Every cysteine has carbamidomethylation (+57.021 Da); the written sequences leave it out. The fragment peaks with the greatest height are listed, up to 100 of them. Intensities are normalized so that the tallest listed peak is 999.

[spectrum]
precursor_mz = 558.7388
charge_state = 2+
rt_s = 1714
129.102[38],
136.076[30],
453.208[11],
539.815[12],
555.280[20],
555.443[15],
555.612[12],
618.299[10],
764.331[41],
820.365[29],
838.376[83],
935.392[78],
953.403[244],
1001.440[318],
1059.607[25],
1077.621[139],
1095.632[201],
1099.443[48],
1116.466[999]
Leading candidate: DGYGRDRDY
Confidence in the match: secure
Close rivals: none
Modifications: none
Calculated mass: 1115.4632 Da
Precursor error: -0.1 ppm
Explained intensity: 64%
Bonds covered: 4 of 8
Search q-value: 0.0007
Measured neutral mass: 1115.463 Da
Fragment matches:
1116.466 → prec
1001.440 → y8
935.392 → b8
764.331 → y6-17
136.076 → imm Y
820.365 → b7
453.208 → y3

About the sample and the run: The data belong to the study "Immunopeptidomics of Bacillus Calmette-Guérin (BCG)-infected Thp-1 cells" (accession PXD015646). Sample conditions: organism: Homo sapiens infected with Mycobacterium bovis BCG; strain: THP-1; material: macrophage-like cells (PMA-differentiated); treatment: infection with BCG-GFP; extract: HLA class I-bound peptides (W6/32 immunoprecipitation); fraction: pooled odd HPLC fractions. No protease digestion was performed before the peptides were measured. Instrument of acquisition: Orbitrap Fusion Lumos.